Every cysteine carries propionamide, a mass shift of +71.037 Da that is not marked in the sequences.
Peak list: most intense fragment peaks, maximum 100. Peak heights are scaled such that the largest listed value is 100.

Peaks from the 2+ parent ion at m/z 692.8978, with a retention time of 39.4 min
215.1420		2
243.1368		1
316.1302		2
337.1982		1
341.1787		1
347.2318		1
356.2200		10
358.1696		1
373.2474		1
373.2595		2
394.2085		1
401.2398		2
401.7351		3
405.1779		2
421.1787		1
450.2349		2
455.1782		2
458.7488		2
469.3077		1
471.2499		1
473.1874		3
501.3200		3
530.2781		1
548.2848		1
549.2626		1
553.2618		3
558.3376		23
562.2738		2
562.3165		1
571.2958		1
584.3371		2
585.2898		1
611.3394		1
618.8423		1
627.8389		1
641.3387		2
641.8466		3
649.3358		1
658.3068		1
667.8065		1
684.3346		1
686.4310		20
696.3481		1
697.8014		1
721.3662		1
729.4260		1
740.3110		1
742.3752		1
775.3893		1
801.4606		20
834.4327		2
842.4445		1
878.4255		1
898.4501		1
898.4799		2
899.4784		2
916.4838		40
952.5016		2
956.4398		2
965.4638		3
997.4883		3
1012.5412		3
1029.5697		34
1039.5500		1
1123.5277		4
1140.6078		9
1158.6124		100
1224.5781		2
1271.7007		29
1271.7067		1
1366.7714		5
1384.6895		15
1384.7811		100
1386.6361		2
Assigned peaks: 373.2595 y3 +VVR | 501.3200 y4 +Q | 558.3376 y5 +G | 686.4310 y6 +K | 801.4606 y7 +D | 401.2398 y7^2 | 916.4838 y8 +D | 458.7488 y8^2 | 1029.5697 y9 +L | 1158.6124 y10 +E | 1271.7007 y11 +I | 356.2200 b3 +IIE | 469.3077 b4 +L | 584.3371 b5 +D | 1012.5412 b9 | 898.4799 y8-H2O | 899.4784 y8-NH3 | 450.2349 y8-NH3^2 | 1140.6078 y10-H2O | 571.2958 y10-NH3^2 | 627.8389 y11-NH3^2 | 1384.7811 prec | 215.1420 internal-IE-CO | 243.1368 internal-IE | 471.2499 internal-IELD | 473.1874 internal-ELDD
Peptide call: IIELDDKGQVVR
P(correct): 99%
Formula: C60H105N17O20
Calculated mass: 1383.7722 Da
Mass error: +6.4 ppm
Share of listed intensity explained: 82%
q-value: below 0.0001
Source protein: Gamma-butyrobetaine dioxygenase (BBOX1, O75936)
Species: Homo sapiens

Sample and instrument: Sample from Homo sapiens. Recorded for this sample: material: cerebral cortex; clinical group: Alzheimer disease; extract: sarkosyl-insoluble fraction. Peptides were generated by digestion with trypsin. MS instrument: timsTOF Pro.